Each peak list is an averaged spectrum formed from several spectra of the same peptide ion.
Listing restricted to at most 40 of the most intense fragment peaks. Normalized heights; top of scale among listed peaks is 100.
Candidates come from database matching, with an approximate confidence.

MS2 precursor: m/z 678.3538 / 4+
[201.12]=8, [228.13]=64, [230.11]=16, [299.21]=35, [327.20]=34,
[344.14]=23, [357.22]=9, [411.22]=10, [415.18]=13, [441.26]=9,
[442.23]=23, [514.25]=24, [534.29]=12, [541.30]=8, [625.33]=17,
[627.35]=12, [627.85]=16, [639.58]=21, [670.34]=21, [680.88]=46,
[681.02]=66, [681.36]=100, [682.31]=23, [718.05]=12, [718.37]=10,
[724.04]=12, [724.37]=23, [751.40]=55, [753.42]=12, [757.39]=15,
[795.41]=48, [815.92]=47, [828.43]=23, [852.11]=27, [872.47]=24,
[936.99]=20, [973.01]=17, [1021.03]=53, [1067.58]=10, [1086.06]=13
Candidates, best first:
1) GVAVDVEPAELEFTSVGEKKSYTVR [99%]
PTMs: none; Chemical formula: C120H192N30O41; Monoisotopic mass: 2709.3861 Da; Share of listed intensity explained: 79%; Bond coverage: 15 of 24; Order taken from the database: G1-V2, P8-A9, F13-T14, S15-V16, G17-E18, S21-R25
Ions assigned: 201.12 int. TV; 228.13 b3; 299.21 a4; 327.20 b4; 344.14 int. DVE; 411.22 int. PAEL; 441.26 y7(2+); 442.23 b5; 534.29 y9(2+); 541.30 b6; 625.33 y5; 627.35 y11(2+); 627.85 y11(2+) iso1; 670.34 b7; 681.02 y18(3+); 681.36 y18(3+) iso1; 724.04 y19(3+); 724.37 y19(3+) iso1; 751.40 y13(2+); 753.42 y6; 795.41 y21(3+); 815.92 y14(2+); 828.43 y22(3+); 852.11 y23(3+); 872.47 y15(2+); 936.99 y16(2+); 1021.03 y18(2+); 1067.58 y9

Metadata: Sample origin: Zea mays. Fragmentation: CID.